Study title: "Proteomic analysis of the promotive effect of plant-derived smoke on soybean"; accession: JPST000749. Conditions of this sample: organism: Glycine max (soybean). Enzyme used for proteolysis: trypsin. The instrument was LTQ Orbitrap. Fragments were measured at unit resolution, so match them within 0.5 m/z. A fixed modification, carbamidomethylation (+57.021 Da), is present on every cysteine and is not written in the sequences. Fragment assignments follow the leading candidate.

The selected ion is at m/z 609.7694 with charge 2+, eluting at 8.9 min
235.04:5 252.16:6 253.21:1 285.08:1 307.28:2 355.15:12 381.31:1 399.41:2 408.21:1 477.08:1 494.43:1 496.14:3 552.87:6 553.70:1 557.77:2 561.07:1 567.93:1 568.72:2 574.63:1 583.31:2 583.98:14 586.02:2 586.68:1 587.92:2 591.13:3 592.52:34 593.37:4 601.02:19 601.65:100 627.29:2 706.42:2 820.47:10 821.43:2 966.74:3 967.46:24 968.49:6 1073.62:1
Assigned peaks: 307.28 (y(2)); 592.52 (y(5)); 820.47 (y(7)); 967.46 (y(8)); 552.87 (y(9)++); 252.16 (b(2)); 399.41 (b(3)); 627.29 (b(5)); 235.04 (b(2)-NH3); 496.14 (b(4)-NH3); 601.02 (p-H2O++); 593.37 (y(5) isotope); 821.43 (y(7) isotope); 968.49 (y(8) isotope)
Leading candidate: NHFNNPSTCK
Assignment confidence: 99%
Modified residues: only the fixed ones; Formula: C50H75N17O17S; Explained intensity: 44%; Bond coverage: 5 of 9; Measured neutral mass: 1217.524 Da; Order not fixed by the main ion series: P6-T8, C9-K10